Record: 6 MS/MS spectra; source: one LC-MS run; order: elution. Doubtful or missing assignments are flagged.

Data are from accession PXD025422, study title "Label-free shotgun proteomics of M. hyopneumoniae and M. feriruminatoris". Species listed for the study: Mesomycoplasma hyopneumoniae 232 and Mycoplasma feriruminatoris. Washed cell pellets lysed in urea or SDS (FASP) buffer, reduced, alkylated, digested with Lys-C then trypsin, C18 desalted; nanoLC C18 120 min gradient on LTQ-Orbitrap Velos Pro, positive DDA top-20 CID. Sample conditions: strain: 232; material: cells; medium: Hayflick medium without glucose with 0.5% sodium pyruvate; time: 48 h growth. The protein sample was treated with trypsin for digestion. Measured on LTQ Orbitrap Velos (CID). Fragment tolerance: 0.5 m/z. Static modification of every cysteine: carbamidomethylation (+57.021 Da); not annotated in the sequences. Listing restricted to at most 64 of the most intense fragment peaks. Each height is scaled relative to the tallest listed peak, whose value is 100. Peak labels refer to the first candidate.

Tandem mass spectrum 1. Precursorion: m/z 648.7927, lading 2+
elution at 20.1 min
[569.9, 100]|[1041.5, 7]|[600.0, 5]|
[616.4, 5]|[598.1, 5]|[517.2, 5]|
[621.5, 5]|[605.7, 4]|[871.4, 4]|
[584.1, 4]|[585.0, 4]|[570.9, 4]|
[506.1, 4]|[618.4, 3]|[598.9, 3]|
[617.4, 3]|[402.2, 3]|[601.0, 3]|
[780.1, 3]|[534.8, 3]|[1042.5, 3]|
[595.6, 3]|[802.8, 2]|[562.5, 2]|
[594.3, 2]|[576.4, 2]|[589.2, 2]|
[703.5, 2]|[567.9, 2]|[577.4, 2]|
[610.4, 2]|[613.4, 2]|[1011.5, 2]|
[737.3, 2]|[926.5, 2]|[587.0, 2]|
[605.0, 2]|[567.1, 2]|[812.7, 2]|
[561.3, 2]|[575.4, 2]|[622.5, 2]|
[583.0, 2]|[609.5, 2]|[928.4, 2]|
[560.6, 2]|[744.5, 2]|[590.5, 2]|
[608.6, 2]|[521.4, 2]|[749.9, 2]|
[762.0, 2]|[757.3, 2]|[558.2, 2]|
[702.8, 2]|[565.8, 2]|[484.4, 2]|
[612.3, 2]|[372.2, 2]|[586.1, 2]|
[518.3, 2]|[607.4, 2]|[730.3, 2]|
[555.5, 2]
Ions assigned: -
Plausible peptides: unassigned
Observed mass: 1295.571 Da

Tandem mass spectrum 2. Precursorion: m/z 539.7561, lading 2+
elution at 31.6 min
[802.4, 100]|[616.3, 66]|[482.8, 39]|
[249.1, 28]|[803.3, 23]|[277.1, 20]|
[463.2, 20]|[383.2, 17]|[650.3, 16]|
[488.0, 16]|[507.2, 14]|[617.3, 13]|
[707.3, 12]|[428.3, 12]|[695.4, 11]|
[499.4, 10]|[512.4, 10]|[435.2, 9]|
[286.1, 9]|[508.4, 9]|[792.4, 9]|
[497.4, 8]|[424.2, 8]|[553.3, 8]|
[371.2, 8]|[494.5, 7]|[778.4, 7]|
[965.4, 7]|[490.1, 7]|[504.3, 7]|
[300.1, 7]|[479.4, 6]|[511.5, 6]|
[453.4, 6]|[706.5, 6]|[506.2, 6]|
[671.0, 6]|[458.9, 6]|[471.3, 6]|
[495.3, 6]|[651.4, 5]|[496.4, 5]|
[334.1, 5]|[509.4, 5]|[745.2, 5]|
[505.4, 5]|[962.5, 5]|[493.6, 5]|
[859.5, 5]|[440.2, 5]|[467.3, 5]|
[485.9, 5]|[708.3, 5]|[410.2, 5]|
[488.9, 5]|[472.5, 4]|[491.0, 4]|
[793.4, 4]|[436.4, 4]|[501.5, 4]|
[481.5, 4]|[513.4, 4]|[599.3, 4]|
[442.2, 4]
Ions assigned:
  616.3 y5
  745.2 y6
  802.4 y7
  965.4 y8
  277.1 b2
  334.1 b3
  463.2 b4
  599.3 y5-NH3
  249.1 a2
  617.3 y5 iso1
  803.3 y7 iso1
Plausible peptides: {"LYGEPEENK": 0.70}
Observed mass: 1077.498 Da

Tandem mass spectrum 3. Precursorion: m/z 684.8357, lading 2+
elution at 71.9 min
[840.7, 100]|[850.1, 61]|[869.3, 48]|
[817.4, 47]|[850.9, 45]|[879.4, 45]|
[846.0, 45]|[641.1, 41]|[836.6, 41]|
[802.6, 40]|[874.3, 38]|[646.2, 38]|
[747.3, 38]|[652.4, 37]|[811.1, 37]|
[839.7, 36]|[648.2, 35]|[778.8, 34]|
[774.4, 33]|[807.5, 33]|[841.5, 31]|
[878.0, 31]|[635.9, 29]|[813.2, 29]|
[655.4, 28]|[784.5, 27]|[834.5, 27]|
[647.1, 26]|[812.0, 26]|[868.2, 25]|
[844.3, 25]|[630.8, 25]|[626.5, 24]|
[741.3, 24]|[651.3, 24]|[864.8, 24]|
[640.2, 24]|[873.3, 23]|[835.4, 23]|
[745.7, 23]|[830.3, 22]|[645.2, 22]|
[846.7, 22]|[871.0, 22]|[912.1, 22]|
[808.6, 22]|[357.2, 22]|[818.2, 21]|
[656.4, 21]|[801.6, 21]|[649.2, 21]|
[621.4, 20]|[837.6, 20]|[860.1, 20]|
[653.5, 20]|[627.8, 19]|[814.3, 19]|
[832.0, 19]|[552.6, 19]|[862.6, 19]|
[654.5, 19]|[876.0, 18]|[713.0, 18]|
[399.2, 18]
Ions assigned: -
Plausible peptides: not identified
Observed mass: 1367.657 Da

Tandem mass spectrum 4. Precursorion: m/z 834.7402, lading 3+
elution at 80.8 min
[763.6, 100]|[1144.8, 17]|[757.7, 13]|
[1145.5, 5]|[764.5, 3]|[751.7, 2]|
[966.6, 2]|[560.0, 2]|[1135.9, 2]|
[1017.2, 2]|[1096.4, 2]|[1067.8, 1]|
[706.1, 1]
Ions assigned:
  966.6 y15++
  1144.8 y19++
  763.6 y19+++
  757.7 y19-H2O+++ or b7
Plausible peptides: {"TLPGTTWDFHVEPDNFNDRLK": 0.90}
Precursor mass error: +0.5 ppm; Backbone bonds with an ion: 2 of 20; Protein match: PB1 domain-containing protein (mhp683, Q5ZZM4); Position in protein: 796-816; Observed mass: 2501.199 Da; Stretches of unproven order: T1-L2, P3-T6, W7-K21

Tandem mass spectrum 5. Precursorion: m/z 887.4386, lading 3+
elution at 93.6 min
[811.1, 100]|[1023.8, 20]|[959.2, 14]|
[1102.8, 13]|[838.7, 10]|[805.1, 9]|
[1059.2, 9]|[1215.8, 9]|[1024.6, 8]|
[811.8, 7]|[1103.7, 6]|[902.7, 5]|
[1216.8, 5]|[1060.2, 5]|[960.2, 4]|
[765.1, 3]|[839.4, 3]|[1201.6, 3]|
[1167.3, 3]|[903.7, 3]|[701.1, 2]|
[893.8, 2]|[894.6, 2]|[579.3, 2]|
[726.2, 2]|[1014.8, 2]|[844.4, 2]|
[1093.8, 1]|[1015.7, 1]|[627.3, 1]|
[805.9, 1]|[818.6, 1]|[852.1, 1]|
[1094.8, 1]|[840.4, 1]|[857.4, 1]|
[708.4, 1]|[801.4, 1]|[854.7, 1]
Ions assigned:
  701.1 y12++
  765.1 y13++
  838.7 y14++
  902.7 y15++
  959.2 y16++
  1023.8 y17++
  1059.2 y18++
  1102.8 y19++
  1167.3 y20++
  1215.8 y21++
  811.1 y21+++
Plausible peptides: {"ETPESAEIQFQSNAFYGTMLLRK": 0.99}
Precursor mass error: -0.5 ppm; Backbone bonds with an ion: 10 of 22; Protein match: Phosphate acetyltransferase (pta, Q600E9); Position in protein: 86-108; Observed mass: 2659.294 Da; Stretches of unproven order: E1-T2, S12-K23

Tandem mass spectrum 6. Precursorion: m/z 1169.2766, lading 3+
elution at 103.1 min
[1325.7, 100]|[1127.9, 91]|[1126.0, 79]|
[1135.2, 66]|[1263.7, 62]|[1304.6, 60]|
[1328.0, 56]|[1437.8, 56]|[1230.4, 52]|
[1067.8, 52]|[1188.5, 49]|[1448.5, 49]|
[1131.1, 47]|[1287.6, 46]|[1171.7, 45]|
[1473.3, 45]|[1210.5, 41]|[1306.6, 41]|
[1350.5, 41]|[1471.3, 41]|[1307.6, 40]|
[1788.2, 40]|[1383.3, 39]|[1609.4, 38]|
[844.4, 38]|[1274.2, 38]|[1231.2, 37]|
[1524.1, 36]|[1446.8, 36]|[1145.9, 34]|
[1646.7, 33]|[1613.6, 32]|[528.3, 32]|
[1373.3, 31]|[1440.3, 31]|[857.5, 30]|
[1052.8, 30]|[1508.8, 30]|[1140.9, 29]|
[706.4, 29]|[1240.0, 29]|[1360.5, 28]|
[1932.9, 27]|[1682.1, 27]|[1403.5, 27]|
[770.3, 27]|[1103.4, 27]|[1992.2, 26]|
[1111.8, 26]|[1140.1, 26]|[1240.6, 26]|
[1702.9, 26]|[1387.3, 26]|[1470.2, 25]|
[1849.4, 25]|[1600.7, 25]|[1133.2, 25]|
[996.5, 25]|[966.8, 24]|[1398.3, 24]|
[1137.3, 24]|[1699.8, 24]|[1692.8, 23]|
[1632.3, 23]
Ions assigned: -
Plausible peptides: unknown
Observed mass: 3504.808 Da